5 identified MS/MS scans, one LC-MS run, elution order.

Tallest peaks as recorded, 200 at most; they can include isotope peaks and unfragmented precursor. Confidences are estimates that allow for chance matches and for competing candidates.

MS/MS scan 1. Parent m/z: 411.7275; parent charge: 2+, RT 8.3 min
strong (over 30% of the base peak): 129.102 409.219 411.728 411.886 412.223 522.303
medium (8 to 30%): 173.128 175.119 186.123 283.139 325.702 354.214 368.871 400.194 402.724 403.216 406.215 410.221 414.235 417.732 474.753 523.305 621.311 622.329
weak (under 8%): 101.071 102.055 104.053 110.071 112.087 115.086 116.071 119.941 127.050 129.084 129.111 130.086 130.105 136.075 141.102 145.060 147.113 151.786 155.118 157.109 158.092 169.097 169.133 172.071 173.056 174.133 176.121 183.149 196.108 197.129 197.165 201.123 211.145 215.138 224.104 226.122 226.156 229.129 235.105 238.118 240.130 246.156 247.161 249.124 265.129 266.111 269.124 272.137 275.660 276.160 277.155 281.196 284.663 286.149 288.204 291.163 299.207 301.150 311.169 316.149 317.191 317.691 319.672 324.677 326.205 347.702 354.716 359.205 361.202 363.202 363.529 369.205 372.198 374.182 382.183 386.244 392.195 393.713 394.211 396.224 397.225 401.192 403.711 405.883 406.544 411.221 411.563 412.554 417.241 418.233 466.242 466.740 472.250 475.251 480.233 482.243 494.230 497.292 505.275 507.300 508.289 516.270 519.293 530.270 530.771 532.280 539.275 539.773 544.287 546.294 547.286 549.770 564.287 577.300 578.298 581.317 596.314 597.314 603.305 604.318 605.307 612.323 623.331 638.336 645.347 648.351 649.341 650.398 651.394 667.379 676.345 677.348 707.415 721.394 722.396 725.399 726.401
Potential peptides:
  DGKIYAR | 99%
Bond coverage: 6 of 6 | Protein's organism: Akkermansia muciniphila | Precursor neutral mass: 821.440 Da
Fragment assignments:
175.119,y1
246.156,y2
409.219,y3
522.303,y4
650.398,y5
325.702,y5^2+
707.415,y6
354.214,y6^2+
173.056,b2
301.150,b3
414.235,b4
577.300,b5
157.109,y1-18
158.092,y1-17
229.129,y2-17
392.195,y3-17
505.275,y4-17
317.191,y5-17^2+
283.139,b3-18
396.224,b4-18
145.060,a2
402.724,prec-18^2+
403.216,prec-17^2+
411.728,prec^2+
186.123,internal-GK
235.105,internal-YA
277.155,internal-IY
299.207,internal-GKI
112.087,imm(R-17)
136.075,imm(Y)
176.121,y1 M+1
247.161,y2 M+1
317.691,y5-17^2+ M+1
326.205,y5^2+ M+1
354.716,y6^2+ M+1
397.225,b4-18 M+1
410.221,y3 M+1
523.305,y4 M+1
Apparently also in the isolation window: ERNPVGSYRR/3 at m/z 411.89, with b2 286.149, b3 400.194, y4 581.317, b5 596.314, y5 638.336

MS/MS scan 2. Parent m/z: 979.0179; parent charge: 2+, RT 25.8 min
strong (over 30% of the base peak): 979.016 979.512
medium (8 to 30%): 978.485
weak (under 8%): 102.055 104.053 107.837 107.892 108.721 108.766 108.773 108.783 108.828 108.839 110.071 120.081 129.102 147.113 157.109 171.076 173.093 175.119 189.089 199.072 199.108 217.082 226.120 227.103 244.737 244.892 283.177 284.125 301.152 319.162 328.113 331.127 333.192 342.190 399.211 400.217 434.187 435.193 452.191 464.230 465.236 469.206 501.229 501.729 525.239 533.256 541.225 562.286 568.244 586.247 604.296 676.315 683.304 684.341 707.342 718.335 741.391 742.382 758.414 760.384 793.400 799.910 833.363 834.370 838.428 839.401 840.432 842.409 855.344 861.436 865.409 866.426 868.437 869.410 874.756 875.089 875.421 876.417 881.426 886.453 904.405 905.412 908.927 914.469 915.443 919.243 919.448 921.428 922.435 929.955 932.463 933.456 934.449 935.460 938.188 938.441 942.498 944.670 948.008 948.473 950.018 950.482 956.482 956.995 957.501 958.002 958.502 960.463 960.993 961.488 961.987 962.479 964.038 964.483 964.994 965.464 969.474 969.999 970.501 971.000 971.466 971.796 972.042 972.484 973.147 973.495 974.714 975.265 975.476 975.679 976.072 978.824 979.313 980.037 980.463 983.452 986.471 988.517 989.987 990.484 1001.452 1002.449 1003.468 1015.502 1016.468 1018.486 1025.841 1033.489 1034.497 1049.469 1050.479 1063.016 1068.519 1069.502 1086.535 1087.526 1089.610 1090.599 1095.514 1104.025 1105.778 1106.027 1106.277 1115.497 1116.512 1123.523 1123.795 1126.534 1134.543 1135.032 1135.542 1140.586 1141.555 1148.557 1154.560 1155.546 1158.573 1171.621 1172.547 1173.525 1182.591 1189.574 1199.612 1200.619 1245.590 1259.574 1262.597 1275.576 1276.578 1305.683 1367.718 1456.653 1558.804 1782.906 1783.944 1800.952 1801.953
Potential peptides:
  RNAGPGVSEFAIPAGTSAVR | 90%
Bond coverage: 10 of 19 | Protein's organism: Akkermansia muciniphila | Precursor neutral mass: 1956.021 Da
Fragment assignments:
175.119,y1
758.414,y8
1089.610,y11
1305.683,y13
1558.804,y16
1800.952,y19
342.190,b3
399.211,b4
868.437,b9
1015.502,b10
1086.535,b11
1199.612,b12
1367.718,b14
1782.906,b19
157.109,y1-18
741.391,y8-17
799.910,y17-17^2+
1068.519,b11-18
1069.502,b11-17
1182.591,b12-17
840.432,a9
1171.621,a12
969.999,prec-18^2+
970.501,prec-17^2+
979.016,prec^2+
226.120,internal-AGP
102.055,imm(E)
120.081,imm(F)
971.000,prec-17^2+ M+1
979.512,prec^2+ M+1
1200.619,b12 M+1
1801.953,y19 M+1

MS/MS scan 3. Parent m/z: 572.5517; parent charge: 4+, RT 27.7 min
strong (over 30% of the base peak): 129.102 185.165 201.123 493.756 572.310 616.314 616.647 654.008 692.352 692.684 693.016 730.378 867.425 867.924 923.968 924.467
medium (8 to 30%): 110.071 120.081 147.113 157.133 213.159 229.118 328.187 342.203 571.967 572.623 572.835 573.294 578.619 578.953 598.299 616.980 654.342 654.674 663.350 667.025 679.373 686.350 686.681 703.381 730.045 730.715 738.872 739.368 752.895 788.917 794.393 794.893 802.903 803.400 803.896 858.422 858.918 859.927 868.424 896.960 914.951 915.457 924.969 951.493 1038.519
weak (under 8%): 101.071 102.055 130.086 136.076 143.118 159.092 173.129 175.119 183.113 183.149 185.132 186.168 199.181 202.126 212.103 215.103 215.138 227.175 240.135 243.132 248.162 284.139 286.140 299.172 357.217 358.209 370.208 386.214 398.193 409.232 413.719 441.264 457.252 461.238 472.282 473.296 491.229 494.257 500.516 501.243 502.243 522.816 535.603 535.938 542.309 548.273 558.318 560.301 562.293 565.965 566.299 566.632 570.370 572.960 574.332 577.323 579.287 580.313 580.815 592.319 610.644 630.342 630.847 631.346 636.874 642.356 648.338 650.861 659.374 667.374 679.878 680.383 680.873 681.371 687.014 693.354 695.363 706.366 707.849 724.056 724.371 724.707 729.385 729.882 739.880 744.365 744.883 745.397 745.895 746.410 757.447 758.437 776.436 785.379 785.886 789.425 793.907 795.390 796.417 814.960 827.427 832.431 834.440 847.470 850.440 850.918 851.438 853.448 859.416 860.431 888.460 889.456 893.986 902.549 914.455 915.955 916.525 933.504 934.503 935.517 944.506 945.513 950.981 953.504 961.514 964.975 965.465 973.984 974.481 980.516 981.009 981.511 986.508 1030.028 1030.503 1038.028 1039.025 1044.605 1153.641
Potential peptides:
  VLDLLEQSTEARDRVEANTK | 99%
Bond coverage: 12 of 19 | Protein's organism: Akkermansia muciniphila | Precursor neutral mass: 2286.178 Da
Fragment assignments:
147.113,y1
248.162,y2
409.232,y7^2+
580.313,y10^2+
695.363,y12^2+
738.872,y13^2+
802.903,y14^2+
535.603,y14^3+
867.425,y15^2+
578.619,y15^3+
923.968,y16^2+
616.314,y16^3+
980.516,y17^2+
654.008,y17^3+
1038.028,y18^2+
692.352,y18^3+
730.045,y19^3+
213.159,b2
328.187,b3
129.102,y1-18
130.086,y1-17
686.350,y12-18^2+
794.393,y14-17^2+
858.422,y15-18^2+
858.918,y15-17^2+
185.165,a2
199.181,internal-LL-28
201.123,internal-LD-28
215.138,internal-LE-28
227.175,internal-LL
229.118,internal-LD
243.132,internal-LE
342.203,internal-LDL
101.071,imm(Q)
102.055,imm(E)
186.168,a2 M+1
202.126,internal-LD-28 M+1
535.938,y14^3+ M+1
578.953,y15^3+ M+1
579.287,y15^3+ M+2
580.815,y10^2+ M+1
616.647,y16^3+ M+1
616.980,y16^3+ M+2
654.342,y17^3+ M+1
654.674,y17^3+ M+2
692.684,y18^3+ M+1
693.016,y18^3+ M+2
693.354,y18^3+ M+3
730.378,y19^3+ M+1
730.715,y19^3+ M+2
739.368,y13^2+ M+1
794.893,y14-17^2+ M+1
795.390,y14-17^2+ M+2
803.400,y14^2+ M+1
803.896,y14^2+ M+2
859.416,y15-17^2+ M+1
867.924,y15^2+ M+1
868.424,y15^2+ M+2
924.467,y16^2+ M+1
924.969,y16^2+ M+2
981.009,y17^2+ M+1
981.511,y17^2+ M+2
Apparently also in the isolation window: AINAIAASMGVK/2 at m/z 573.33, with b3 299.172, b4 370.208, y7 663.350, y8 776.436, y9 847.470, y10 961.514

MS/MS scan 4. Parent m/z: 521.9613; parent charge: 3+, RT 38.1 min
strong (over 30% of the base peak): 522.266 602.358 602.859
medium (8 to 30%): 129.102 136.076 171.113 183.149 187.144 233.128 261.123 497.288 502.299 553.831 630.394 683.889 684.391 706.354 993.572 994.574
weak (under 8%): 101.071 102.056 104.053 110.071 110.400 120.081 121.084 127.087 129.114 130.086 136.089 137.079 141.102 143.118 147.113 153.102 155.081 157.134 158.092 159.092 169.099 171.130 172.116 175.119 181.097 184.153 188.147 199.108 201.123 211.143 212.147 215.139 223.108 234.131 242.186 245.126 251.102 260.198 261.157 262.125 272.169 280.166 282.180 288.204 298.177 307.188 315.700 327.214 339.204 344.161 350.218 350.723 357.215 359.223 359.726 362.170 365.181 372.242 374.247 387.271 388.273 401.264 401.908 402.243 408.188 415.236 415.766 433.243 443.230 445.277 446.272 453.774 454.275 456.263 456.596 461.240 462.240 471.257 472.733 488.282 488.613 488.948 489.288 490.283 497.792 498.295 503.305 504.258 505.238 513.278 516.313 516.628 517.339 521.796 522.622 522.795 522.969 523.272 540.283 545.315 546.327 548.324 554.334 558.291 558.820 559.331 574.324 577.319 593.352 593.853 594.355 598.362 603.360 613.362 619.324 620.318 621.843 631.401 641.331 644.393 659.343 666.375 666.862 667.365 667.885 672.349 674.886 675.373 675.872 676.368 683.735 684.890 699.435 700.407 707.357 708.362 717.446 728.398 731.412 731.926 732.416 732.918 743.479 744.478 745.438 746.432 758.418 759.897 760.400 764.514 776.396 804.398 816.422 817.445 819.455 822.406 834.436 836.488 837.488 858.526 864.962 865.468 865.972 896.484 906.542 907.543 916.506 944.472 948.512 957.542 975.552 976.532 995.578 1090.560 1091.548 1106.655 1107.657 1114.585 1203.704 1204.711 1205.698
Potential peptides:
  TILRNFLSCAANLK | 90%
Bond coverage: 9 of 13 | Protein's organism: Akkermansia muciniphila | Precursor neutral mass: 1562.862 Da
Fragment assignments:
147.113,y1
260.198,y2
445.277,y4
516.313,y5
619.324,y6
706.354,y7
675.373,y12^2+
215.139,b2
598.362,b5
745.438,b6
858.526,b7
129.102,y1-18
130.086,y1-17
242.186,y2-18
357.215,y3-17
666.862,y12-17^2+
187.144,a2
717.446,a6
120.081,imm(F)
129.114,imm(R)
121.084,imm(F) M+1
188.147,a2 M+1
667.365,y12-17^2+ M+1
675.872,y12^2+ M+1
676.368,y12^2+ M+2
707.357,y7 M+1
708.362,y7 M+2
Apparently also in the isolation window: TPYPLSYLKDVIR/3 at m/z 522.30, with y1 175.119, b2 199.108, y2 288.204, b3 362.170, y3 387.271, y4 502.299, y5 630.394, b6 659.343, y6 743.479, b7 822.406, y7 906.542, y8 993.572, y9 1106.655, y10 1203.704

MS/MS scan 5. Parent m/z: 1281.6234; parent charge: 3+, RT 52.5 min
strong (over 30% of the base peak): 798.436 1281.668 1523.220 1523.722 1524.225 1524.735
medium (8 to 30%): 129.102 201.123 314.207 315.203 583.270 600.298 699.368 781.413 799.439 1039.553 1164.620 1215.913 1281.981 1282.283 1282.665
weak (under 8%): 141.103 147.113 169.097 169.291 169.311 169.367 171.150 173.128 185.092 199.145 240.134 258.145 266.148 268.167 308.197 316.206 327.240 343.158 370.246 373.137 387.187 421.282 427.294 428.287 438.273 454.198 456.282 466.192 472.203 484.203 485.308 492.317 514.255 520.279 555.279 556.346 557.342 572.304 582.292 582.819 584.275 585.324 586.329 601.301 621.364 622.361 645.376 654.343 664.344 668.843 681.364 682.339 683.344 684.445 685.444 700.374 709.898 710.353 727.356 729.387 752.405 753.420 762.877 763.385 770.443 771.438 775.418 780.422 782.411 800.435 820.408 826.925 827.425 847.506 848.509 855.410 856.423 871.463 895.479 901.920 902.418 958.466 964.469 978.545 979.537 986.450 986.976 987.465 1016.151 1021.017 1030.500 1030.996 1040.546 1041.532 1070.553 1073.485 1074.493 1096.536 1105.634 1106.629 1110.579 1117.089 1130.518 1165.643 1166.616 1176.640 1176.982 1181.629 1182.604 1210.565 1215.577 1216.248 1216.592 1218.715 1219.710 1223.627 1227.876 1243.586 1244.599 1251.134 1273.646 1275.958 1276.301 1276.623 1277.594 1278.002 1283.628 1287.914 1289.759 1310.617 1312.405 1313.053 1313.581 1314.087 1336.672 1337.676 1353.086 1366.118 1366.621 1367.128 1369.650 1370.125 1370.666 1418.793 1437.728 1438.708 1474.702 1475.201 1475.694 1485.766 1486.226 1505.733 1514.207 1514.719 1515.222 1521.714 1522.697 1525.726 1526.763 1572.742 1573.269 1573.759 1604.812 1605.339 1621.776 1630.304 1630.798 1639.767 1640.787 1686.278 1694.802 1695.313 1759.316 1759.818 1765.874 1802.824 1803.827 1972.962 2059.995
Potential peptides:
  VVKEENVPPILAEMCMSGLYDSTGDWMYKAGLPAK | 99%
Bond coverage: 30 of 34 | Protein's organism: Akkermansia muciniphila | Precursor neutral mass: 3841.848 Da
Fragment assignments:
147.113,y1
315.203,y3
428.287,y4
485.308,y5
556.346,y6
684.445,y7
847.506,y8
978.545,y9
1164.620,y10
582.819,y10^2+
1336.672,y12
668.843,y12^2+
1437.728,y13
762.877,y14^2+
1639.767,y15
1802.824,y16
901.920,y16^2+
958.466,y17^2+
1972.962,y18
986.976,y18^2+
2059.995,y19
1030.500,y19^2+
1474.702,y27^2+
1523.220,y28^2+
1572.742,y29^2+
1215.577,y33^3+
199.145,b2
327.240,b3
456.282,b4
585.324,b5
699.368,b6
798.436,b7
895.479,b8
1105.634,b10
1218.715,b11
1289.759,b12
645.376,b12^2+
1418.793,b13
709.898,b13^2+
775.418,b14^2+
826.925,b15^2+
964.469,b18^2+
1021.017,b19^2+
129.102,y1-18
201.123,y2-17
710.353,y13-18^2+
1621.776,y15-18
1514.207,y28-18^2+
438.273,b4-18
681.364,b6-18
682.339,b6-17
780.422,b7-18
781.413,b7-17
1765.874,b16-18
171.150,a2
770.443,a7
1275.958,prec-17^3+
141.103,internal-PA-28
169.097,internal-PA
240.134,internal-KE-18
258.145,internal-KE
268.167,internal-GLP
308.197,internal-PPI
370.246,internal-KAGL
373.137,internal-EEN
387.187,internal-KEE
421.282,internal-PPIL
472.203,internal-EENV
492.317,internal-PPILA
621.364,internal-PPILAE
316.206,y3 M+1
586.329,b5 M+1
683.344,b6-17 M+1
685.444,y7 M+1
700.374,b6 M+1
763.385,y14^2+ M+1
782.411,b7-17 M+1
799.439,b7 M+1
827.425,b15^2+ M+1
848.509,y8 M+1
902.418,y16^2+ M+1
1030.996,y19^2+ M+1
1106.629,b10 M+1
1215.913,y33^3+ M+1
1216.248,y33^3+ M+2
1216.592,y33^3+ M+3
1219.710,b11 M+1
1276.301,prec-17^3+ M+1
1337.676,y12 M+1
1475.201,y27^2+ M+1
1475.694,y27^2+ M+2
1514.719,y28-18^2+ M+1
1515.222,y28-18^2+ M+2
1523.722,y28^2+ M+1
1524.225,y28^2+ M+2
1524.735,y28^2+ M+3
1803.827,y16 M+1

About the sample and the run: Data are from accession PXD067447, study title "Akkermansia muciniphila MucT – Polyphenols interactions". The sample was taken from Akkermansia muciniphila ATCC BAA-835. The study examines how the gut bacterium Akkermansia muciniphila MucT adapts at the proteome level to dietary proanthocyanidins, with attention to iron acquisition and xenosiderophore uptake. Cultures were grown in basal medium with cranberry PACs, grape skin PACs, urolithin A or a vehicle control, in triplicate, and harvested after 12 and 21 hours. Sample conditions: strain: MucT (ATCC BAA-835); material: cells; medium: basal medium; treatment: vehicle control; time: 21 h. Proteolysis: trypsin. The instrument was Orbitrap Exploris 480, and the fragmentation method was HCD.